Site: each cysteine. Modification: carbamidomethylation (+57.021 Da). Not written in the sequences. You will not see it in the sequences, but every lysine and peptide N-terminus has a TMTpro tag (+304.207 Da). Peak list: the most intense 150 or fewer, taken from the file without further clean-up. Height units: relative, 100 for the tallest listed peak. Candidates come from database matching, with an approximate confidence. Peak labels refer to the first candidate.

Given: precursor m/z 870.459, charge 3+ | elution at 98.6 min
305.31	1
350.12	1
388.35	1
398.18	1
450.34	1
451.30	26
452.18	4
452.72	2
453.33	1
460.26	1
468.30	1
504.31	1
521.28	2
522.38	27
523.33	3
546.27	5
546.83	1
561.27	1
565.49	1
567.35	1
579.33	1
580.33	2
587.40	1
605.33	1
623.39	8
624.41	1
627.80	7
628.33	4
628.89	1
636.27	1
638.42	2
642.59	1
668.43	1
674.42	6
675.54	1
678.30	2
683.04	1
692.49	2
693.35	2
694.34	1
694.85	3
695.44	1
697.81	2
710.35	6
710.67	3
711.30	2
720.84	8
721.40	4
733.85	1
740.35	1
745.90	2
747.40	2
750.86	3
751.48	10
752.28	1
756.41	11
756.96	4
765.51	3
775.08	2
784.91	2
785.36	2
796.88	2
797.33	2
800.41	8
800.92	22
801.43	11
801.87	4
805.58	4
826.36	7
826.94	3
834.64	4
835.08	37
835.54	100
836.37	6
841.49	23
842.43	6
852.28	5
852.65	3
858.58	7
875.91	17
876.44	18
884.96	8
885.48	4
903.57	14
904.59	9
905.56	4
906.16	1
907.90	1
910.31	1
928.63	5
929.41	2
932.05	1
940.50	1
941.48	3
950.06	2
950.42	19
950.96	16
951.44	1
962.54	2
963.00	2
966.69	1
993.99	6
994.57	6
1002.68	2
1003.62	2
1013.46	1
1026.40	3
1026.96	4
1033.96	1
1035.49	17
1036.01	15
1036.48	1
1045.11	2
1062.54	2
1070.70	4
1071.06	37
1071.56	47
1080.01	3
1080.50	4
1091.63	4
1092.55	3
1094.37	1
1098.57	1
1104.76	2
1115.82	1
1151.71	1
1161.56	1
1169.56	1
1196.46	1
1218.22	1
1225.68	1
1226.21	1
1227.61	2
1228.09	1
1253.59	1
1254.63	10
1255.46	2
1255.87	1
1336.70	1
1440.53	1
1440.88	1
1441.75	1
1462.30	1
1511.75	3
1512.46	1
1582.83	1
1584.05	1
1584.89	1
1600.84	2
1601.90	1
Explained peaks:
b11^2+	835.54
y16^2+	1071.56
b16-H2O^2+	1071.06
y2	522.38
y1	451.30
y5	841.49
b13^2+	950.42
b15-H2O^2+	1035.49
b12-H2O^2+	875.91
b9^2+	756.41
b7	1254.63
b8^2+	720.84
b12^2+	884.96
y3	623.39
b11-H2O^2+	826.36
b14^2+	993.99
y5 M+1	842.43
y4	710.35
b5	928.63
b6	1091.63
y1 M+1	452.18
y2 M+1	523.33
y11-H2O^2+	750.86
b9	1511.75
b16^2+	1080.01
b13-H2O^2+	941.48
b4	765.51
b6 M+1	1092.55
y7^2+	521.28
b7 M+1	1255.46
y10^2+	678.30
y3 M+1	624.41
Putative peptide: YTPVYYYWAGTVMSTAK
Assignment confidence: secure, 99%
Modified residues: only the fixed ones
Calculated monoisotopic mass: 2608.3533 Da
Backbone bonds with an ion: 14 of 16
Protein match: Uncharacterized protein (KY5_6403c, A0A291QI82)
Species: Streptomyces formicae
Order taken from the database: T2-V4

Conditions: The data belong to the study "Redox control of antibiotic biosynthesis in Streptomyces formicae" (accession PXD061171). The biological material was derived from Streptomyces formicae. Sample details: material: whole-cell biomass; medium: SFM agar; time: 5 days growth. The proteins underwent trypsin digestion. Instrument and fragmentation method: Orbitrap Eclipse, CID. The fragment scans are low resolution (about ±0.5 m/z).